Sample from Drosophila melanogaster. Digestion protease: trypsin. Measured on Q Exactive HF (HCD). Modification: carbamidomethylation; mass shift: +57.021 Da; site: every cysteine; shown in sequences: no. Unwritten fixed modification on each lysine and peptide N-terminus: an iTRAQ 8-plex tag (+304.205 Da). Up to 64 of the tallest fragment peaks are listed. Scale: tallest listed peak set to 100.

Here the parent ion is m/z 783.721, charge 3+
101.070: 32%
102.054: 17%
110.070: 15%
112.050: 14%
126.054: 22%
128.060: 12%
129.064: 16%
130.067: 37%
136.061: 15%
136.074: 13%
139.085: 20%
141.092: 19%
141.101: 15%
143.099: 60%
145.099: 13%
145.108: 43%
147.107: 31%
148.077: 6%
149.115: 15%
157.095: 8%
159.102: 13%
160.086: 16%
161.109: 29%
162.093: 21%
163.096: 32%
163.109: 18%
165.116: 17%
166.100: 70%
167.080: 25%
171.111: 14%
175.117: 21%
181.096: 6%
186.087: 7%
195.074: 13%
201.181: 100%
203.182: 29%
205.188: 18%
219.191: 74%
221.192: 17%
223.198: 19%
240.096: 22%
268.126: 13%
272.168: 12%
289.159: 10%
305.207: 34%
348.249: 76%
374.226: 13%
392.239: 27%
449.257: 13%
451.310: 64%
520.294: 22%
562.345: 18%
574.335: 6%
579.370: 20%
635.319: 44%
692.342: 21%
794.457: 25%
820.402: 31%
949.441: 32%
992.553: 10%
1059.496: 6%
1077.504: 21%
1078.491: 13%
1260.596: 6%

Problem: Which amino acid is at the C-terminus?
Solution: Lysine (K)

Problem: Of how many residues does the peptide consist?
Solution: 16 residues long.

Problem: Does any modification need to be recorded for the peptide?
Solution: Yes. Modification list: phosphorylation on S10.

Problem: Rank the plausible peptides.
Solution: SGADGQEQLS[Phospho]PTSQQK
Posterior probability: 0.98

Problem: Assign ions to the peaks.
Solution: 451.310 (y1), 579.370 (y2), 794.457 (y4), 992.553 (y6), 392.239 (b1), 449.257 (b2), 520.294 (b3), 635.319 (b4), 692.342 (b5), 820.402 (b6), 949.441 (b7), 1077.504 (b8), 562.345 (y2-NH3), 1059.496 (b8-H2O), 101.070 (immonium Q), 102.054 (immonium E), 305.207 (tag ion)

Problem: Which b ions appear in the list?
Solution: b1, b2, b3, b4, b5, b6, b7 and b8.

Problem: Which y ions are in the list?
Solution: y1, y2, y4 and y6.

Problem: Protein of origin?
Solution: Protein 4.1 homolog (cora, Q9V8R9), residues 588 to 603.